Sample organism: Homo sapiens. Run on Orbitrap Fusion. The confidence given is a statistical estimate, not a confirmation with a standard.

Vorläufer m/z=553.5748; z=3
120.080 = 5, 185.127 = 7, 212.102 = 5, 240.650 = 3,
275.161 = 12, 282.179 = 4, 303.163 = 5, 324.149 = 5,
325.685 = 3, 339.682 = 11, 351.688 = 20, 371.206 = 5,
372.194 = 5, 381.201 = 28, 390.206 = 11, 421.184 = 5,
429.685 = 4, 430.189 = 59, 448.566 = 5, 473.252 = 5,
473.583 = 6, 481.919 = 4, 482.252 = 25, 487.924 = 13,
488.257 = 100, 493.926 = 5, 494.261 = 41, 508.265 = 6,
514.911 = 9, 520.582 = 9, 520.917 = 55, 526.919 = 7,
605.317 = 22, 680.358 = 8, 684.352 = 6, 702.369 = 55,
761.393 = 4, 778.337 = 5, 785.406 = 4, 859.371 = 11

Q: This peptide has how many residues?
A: It has 11 residues.

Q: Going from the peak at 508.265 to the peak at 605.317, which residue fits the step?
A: The gap amounts to 97.052; the matching residue is proline (P) at residue mass 97.053.

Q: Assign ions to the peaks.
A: 185.127: y1 +R[Label:13C(6)15N(4)] | 371.206: y2 +W | 508.265: y3 +H | 605.317: y4 +P | 303.163: y4^2 | 702.369: y5 +P | 351.688: y5^2 | 240.650: b3^2 +FR[Label:13C(6)15N(4)]R[Label:13C(6)15N(4)] | 324.149: b4^2 +S[Phospho] | 785.406: y6-H3PO4 | 275.161: b4-H3PO4^2 | 339.682: b5-H3PO4^2 | 859.371: b6-H3PO4 | 430.189: b6-H3PO4^2 | 520.917: precursor-H3PO4^3 | 120.080: F immonium

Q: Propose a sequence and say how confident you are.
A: FR[Label:13C(6)15N(4)]R[Label:13C(6)15N(4)]S[Phospho]ET[Phospho]PPHWR[Label:13C(6)15N(4)]
Match confidence: 99%
Runners-up: none

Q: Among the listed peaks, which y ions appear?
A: y1, y2, y3, y4 and y5.

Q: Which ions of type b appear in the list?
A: b3 and b4.

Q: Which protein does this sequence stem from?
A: Peptidyl-prolyl cis-trans isomerase G (PPIG, Q13427), residues 353 to 363.

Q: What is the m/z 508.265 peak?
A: The annotation at m/z 508.265 is y3, which stands for the last 3 residues (HWR), charge 1+.